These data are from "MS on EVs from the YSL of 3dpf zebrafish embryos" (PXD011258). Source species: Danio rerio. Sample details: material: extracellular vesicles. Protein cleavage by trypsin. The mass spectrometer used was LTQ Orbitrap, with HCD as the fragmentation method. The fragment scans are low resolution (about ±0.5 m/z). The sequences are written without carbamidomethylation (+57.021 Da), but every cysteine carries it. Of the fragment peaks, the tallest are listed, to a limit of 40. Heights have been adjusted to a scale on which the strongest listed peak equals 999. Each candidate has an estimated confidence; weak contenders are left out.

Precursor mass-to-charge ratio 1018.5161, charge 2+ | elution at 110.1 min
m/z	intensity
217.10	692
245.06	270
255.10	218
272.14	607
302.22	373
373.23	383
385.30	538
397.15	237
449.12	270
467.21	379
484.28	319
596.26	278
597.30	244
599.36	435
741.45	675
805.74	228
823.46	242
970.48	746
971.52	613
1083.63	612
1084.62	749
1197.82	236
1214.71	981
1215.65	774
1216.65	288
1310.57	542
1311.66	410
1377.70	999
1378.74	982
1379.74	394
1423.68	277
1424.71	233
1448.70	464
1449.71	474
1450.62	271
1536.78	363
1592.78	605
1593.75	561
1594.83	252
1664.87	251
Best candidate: MIGAAGSAYMINDAATILPR
Estimated confidence: high
Mods: none | Molecular formula: C88H146N24O27S2 | Error: -2.7 ppm | Matched intensity: 63% | Backbone bonds with an ion: 13 of 19 | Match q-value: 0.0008 | Order taken from the database: M1-I2, G6-S7, N12-D13, T16-I17, P19-R20
Labelled peaks: 1377.70 = y12, 1378.74 = y12+i, 1214.71 = y11, 1215.65 = y11+i, 970.48 = y9, 217.10 = a2, 741.45 = y7, 1083.63 = y10, 272.14 = y2, 1592.78 = y15, 1593.75 = y15+i, 385.30 = y3, 1449.71 = y13+i, 1448.70 = y13, 599.36 = y5, 373.23 = b4, 302.22 = b3, 245.06 = b2, 823.46 = y16-H2O^2, 255.10 = y2-NH3